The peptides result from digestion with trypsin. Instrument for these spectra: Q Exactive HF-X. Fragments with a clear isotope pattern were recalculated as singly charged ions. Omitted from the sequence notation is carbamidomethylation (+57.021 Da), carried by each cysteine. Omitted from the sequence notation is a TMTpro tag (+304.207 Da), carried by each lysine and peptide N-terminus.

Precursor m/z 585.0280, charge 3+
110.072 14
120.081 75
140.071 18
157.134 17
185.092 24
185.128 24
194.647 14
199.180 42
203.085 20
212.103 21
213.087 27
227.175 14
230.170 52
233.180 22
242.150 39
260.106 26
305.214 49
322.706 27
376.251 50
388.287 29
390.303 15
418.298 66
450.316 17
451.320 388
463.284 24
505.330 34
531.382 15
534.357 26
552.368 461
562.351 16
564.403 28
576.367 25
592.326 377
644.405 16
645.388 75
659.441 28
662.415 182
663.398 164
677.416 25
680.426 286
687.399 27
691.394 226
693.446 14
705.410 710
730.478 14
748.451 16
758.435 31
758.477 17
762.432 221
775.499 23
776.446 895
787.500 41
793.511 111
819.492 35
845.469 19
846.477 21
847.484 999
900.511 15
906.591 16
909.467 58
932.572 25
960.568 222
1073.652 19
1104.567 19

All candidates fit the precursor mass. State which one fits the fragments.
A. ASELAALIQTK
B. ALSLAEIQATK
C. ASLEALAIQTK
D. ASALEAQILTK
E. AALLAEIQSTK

Option A.

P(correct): 0.99
Peak labels: {"847.484": "b6", "776.446": "b5", "705.410": "b4", "552.368": "y2", "451.320": "y1", "592.326": "b3", "680.426": "y3", "960.568": "b7", "662.415": "y3-H2O", "663.398": "y3-NH3", "793.511": "y4", "376.251": "b1", "305.214": "intact tag", "199.180": "LI-CO internal", "242.150": "IQ internal", "819.492": "a6", "758.435": "b5-H2O", "687.399": "b4-H2O", "534.357": "y2-H2O", "932.572": "a7", "677.416": "a4", "463.284": "b2", "185.128": "LA internal", "775.499": "y4-H2O", "1073.652": "b8", "157.134": "LA-CO internal", "906.591": "y5", "748.451": "a5", "227.175": "LI internal"}